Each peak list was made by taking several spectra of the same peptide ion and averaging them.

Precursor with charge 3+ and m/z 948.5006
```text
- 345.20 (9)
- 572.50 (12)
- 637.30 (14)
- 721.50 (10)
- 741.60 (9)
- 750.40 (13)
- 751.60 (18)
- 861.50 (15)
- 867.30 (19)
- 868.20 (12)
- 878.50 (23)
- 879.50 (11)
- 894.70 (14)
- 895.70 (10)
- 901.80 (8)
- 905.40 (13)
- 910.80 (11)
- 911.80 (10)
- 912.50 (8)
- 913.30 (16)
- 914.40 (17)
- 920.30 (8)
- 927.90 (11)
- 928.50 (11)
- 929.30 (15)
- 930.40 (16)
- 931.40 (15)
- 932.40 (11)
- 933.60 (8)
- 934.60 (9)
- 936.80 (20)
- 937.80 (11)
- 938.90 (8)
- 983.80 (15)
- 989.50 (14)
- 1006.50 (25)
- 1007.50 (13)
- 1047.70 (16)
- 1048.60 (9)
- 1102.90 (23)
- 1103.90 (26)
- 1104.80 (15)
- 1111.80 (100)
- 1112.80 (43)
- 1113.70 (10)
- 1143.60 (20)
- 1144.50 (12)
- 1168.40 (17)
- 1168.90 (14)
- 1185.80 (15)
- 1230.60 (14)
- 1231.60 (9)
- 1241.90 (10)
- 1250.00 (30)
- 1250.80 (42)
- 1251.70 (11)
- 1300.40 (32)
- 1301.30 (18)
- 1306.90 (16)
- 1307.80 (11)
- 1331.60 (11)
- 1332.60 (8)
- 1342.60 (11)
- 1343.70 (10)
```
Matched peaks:
mz,ion
345.20,y3 +IGR
637.30,y5 +YE
750.40,y6 +L
878.50,y7 +Q
1006.50,y8 +Q
1143.60,y9 +H
1230.60,y10 +S
1331.60,y11 +T
751.60,y13++ +VA
1111.80,y20++
1168.40,y21++ +L
1300.40,y23++ +TY
867.30,y23+++
1342.60,b12
721.50,b13++ +V
983.80,b18++
1047.70,b19++ +Q
1185.80,b21++ +LY
1306.90,b23++ +EI
989.50,y8-NH3
914.40,b8-H2O
1250.00,y22++ or b22++
879.50,y7 iso1
1007.50,y8 iso1
1144.50,y9 iso1
1231.60,y10 iso1
1332.60,y11 iso1
1343.70,b12 iso1
Matches:
1) MLTYLPGRPIAEVATSHQQLYEIGR, probability 99%
Modifications: none
Order taken from the database: M1-L2, T3-Y4, P6-E12, G24-R25

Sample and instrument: Biological source: Rattus norvegicus. For these spectra the fragmentation method was CID. Fragment masses are of low resolution, good to about 0.5 m/z.